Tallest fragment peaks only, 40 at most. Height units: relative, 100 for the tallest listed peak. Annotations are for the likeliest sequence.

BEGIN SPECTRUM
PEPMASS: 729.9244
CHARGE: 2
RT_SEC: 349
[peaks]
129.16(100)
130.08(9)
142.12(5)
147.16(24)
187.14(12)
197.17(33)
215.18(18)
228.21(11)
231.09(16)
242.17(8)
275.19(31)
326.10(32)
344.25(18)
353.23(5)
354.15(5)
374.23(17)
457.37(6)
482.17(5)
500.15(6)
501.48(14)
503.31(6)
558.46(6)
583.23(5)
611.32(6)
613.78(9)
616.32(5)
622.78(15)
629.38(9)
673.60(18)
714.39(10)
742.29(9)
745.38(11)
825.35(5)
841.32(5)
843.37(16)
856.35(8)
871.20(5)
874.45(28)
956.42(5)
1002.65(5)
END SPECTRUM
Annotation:
147.16: y1+ +K
275.19: y2+ +K
374.23: y3+ +V
503.31: y4+ +E
616.32: y5+ +I
745.38: y6+ +E
874.45: y7+ +E
1002.65: y8+ +K
558.46: y9++ +L
622.78: y10++ +E
673.60: y11++ +T
215.18: b2+ +IT
344.25: b3+ +E
457.37: b4+ +L
714.39: b6+ +KE
843.37: b7+ +E
956.42: b8+ +I
129.16: y1-H2O+
856.35: y7-H2O+
197.17: b2-H2O+
326.10: b3-H2O+
825.35: b7-H2O+
187.14: a2+
First choice: ITELKEEIEVKK
Conf.: confident
Other possibilities: -
Precursor error: +0.1 ppm
Matched intensity: 77%
Bond coverage: 11 of 11
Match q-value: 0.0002
Neutral mass: 1457.834 Da

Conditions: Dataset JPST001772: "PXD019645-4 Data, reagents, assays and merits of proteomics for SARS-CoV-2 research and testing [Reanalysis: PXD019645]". Cleavage enzyme: trypsin. For these measurements the instrument was Orbitrap Fusion Lumos. The fragment scans are low resolution (about ±0.5 m/z).